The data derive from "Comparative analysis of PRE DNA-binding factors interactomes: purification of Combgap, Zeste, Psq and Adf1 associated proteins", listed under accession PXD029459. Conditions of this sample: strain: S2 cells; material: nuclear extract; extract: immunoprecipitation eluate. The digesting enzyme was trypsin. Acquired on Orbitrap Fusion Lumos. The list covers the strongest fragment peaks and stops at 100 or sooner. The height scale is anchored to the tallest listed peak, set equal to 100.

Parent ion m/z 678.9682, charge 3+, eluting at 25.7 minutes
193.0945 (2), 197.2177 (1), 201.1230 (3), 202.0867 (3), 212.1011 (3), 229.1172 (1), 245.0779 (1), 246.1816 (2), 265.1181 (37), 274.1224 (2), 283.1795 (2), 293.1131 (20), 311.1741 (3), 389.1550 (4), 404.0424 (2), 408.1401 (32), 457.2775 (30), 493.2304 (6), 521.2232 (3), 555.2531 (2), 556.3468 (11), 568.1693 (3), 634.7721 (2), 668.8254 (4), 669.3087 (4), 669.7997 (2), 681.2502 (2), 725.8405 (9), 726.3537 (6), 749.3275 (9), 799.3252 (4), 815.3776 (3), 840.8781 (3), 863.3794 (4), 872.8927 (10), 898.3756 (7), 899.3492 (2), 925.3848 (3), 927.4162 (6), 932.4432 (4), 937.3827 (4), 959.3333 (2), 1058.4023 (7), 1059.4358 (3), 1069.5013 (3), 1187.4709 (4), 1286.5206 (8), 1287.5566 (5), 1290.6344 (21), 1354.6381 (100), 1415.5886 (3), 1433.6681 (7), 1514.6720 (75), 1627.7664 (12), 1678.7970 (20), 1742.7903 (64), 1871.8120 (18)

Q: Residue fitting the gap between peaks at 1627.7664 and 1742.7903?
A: The spacing of 115.0239 matches aspartate (D), whose residue mass is 115.0269.

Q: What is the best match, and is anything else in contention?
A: YEDIC[+57.0215]PSTHNM[+15.9949]DVPNVK (confident, 99%)

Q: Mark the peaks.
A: 201.1230: internal-DI-CO; 212.1011: internal-PN; 229.1172: internal-DI; 245.0779: internal-ED; 246.1816: y2; 265.1181: a2; 274.1224: internal-IC[+57.0215]; 293.1131: b2; 311.1741: internal-VPN; 408.1401: b3; 457.2775: y4; 493.2304: a4; 521.2232: b4; 556.3468: y5; 668.8254: y12-H2O++; 669.3087: y12-NH3++; 681.2502: b5; 749.3275: y13-NH3++; 863.3794: y15-NH3++; 927.4162: y16-H2O++; 932.4432: y8; 1069.5013: y9; 1290.6344: y12-CH4SO; 1354.6381: y12; 1514.6720: y13; 1627.7664: y14; 1742.7903: y15; 1871.8120: y16